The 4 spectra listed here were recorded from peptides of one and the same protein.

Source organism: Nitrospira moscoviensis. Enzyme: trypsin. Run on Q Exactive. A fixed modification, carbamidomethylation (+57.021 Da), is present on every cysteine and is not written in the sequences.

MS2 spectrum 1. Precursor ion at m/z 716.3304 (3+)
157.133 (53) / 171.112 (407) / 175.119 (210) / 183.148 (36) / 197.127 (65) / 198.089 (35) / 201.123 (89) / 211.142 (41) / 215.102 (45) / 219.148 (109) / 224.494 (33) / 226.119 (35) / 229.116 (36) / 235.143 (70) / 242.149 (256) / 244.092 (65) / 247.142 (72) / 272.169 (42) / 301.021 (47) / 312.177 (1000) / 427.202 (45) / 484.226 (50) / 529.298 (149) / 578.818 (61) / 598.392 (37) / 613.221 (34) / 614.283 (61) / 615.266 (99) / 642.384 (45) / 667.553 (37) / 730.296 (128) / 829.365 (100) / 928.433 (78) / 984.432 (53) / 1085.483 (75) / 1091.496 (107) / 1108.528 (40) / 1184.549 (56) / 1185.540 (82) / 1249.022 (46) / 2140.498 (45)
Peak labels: 175.119 y1 +R, 312.177 y2 +H, 427.202 y3 +N(+0.98), 484.226 y4 +G, 615.266 y5 +M, 730.296 y6 +D, 829.365 y7 +V, 928.433 y8 +V, 1091.496 y9 +Y, 171.112 b2 +GI, 242.149 b3 +A, 215.102 internal VD, 244.092 internal DQ
Interpretation: GIAVDQNDGSVYVVDMGN(+0.98)HR (prob. 99%)

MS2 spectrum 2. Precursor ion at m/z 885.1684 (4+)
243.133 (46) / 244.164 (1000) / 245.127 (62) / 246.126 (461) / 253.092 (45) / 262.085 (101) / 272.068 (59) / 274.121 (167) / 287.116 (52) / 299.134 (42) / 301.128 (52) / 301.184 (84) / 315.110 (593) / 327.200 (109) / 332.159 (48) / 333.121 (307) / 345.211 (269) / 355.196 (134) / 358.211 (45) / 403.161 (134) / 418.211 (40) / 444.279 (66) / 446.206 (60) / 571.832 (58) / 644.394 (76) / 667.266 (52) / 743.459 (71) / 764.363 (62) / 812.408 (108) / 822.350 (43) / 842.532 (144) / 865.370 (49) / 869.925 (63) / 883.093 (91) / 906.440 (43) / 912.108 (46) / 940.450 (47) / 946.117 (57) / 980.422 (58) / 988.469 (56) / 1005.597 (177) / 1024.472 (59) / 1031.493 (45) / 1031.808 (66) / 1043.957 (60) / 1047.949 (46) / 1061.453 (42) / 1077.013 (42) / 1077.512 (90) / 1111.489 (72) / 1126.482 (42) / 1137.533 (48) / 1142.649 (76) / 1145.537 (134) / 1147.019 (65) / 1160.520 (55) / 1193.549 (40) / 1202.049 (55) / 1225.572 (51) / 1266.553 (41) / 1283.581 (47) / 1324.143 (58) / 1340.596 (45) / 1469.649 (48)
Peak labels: 244.164 y2 +PK, 345.211 y3 +T, 444.279 y4 +V, 644.394 y6 +TV, 743.459 y7 +V, 842.532 y8 +V, 1005.597 y9 +Y, 1142.649 y10 +H, 571.832 y10^2, 812.408 y14^2, 869.925 y15^2 +N(+0.98), 1077.013 y19^2, 1145.537 y20^2 +H, 1324.143 y23^2 +PFL, 883.093 y23^3, 912.108 y24^3 +S, 988.469 y27^3 +GAT, 1031.493 y28^3 +E, 333.121 b3 +ATC, 446.206 b4 +L, 327.200 y3-18, 315.110 b3-18, 418.211 a4, 243.133 internal LE, 245.127 internal PF, 246.126 internal CL-28, 253.092 internal HD, 262.085 internal TC, 274.121 internal CL, 301.128 internal YH, 332.159 internal SPF, 358.211 internal PFL, 403.161 internal CLE, 1077.512 y19^2 13C
Interpretation: ATCLEGATSPFLHDDLAN(+0.98)GTCYHYVVTVVTPK (prob. 98%)

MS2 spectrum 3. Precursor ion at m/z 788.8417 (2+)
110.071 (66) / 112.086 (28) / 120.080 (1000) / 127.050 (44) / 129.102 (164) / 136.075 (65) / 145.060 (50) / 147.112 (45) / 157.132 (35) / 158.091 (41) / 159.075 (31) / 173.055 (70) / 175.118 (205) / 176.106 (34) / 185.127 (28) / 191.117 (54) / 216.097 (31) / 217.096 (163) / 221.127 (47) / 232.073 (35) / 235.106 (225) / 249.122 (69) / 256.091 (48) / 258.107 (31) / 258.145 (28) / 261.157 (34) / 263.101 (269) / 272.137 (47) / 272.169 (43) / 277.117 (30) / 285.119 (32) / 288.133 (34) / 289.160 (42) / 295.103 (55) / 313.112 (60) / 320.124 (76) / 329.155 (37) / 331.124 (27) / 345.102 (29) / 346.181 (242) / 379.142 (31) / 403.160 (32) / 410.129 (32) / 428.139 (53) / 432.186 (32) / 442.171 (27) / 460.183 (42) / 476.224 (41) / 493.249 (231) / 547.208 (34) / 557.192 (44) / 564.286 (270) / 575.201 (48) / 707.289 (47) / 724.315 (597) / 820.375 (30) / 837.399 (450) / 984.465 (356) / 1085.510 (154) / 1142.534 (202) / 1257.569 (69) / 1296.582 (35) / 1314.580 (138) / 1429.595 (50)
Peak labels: 175.118 y1 +R, 289.160 y2 +N, 346.181 y3 +G, 493.249 y4 +F, 564.286 y5 +A, 724.315 y6 +C, 837.399 y7 +L, 984.465 y8 +F, 1085.510 y9 +T, 1142.534 y10 +G, 1257.569 y11 +N(+0.98), 1314.580 y12 +G, 263.101 b2 +FD, 320.124 b3 +G, 158.091 y1-17, 272.137 y2-17, 329.155 y3-17, 476.224 y4-17, 707.289 y6-17, 820.375 y7-17, 1296.582 y12-18, 575.201 b6-18, 235.106 a2, 145.060 internal DG-28, 159.075 internal GT, 173.055 internal DG, 221.127 internal TF-28, 232.073 internal CA, 249.122 internal TF, 261.157 internal FL, 331.124 internal GN(+0.98)GT, 345.102 internal DGN(+0.98)G, 379.142 internal CAF, 112.086 immonium R-17, 120.080 immonium F
Interpretation: FDGN(+0.98)GTFLCAFGNR (prob. 99%)

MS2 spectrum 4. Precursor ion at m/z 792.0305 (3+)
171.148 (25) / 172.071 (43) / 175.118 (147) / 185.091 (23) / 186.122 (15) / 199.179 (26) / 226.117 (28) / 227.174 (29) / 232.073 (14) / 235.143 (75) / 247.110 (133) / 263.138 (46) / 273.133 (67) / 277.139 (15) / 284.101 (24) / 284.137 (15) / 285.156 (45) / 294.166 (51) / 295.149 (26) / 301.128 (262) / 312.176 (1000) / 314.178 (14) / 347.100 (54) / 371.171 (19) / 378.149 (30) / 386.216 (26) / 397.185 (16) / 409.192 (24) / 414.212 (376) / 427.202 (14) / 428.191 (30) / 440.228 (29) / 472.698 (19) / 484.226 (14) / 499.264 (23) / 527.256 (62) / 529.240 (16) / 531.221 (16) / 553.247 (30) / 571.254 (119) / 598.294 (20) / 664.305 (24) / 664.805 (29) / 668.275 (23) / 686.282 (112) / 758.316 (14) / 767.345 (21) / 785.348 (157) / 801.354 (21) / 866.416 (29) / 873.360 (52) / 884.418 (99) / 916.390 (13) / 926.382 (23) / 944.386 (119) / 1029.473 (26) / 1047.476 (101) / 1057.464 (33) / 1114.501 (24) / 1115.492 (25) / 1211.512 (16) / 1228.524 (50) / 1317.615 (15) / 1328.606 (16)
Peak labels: 175.118 y1 +R, 312.176 y2 +H, 427.202 y3 +N(+0.98), 484.226 y4 +G, 571.254 y5 +S, 686.282 y6 +D, 785.348 y7 +V, 884.418 y8 +V, 1047.476 y9 +Y, 1317.615 y12 +GNV, 185.091 b2 +SP, 371.171 b3 +W, 428.191 b4 +G, 527.256 b5 +V, 598.294 b6 +A, 758.316 b7 +C, 873.360 b8 +D, 944.386 b9 +A, 1057.464 b10 +L, 1114.501 b11 +G, 1228.524 b12 +N, 294.166 y2-18, 295.149 y2-17, 409.192 y3-18, 553.247 y5-18, 668.275 y6-18, 767.345 y7-18, 866.416 y8-18, 1029.473 y9-18, 926.382 b9-18, 1211.512 b12-17, 499.264 a5, 916.390 a9, 172.071 internal GN, 232.073 internal AC, 235.143 internal VY-28, 263.138 internal VY, 284.137 internal PW, 285.156 internal LGN, 347.100 internal ACD, 414.212 internal WGVA, 440.228 internal PWGV
Interpretation: SPWGVACDALGNVYVVDSGN(+0.98)HR (prob. 85%); else SPWGVACDALGNVYVVDSGNHR(+0.98) (prob. 10%)
The doubt is over which residue is modified.

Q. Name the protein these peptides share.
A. Putative NHL repeat protein (NITMOv2_1342, A0A0K2G9Z7).

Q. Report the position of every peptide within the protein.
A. ATCLEGATSPFLHDDLANGTCYHYVVTVVTPK (106-137), SPWGVACDALGNVYVVDSGNHR (365-386), FDGNGTFLCAFGNR (390-403), GIAVDQNDGSVYVVDMGNHR (829-848).

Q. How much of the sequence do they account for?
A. 88 out of 989 residues (9%).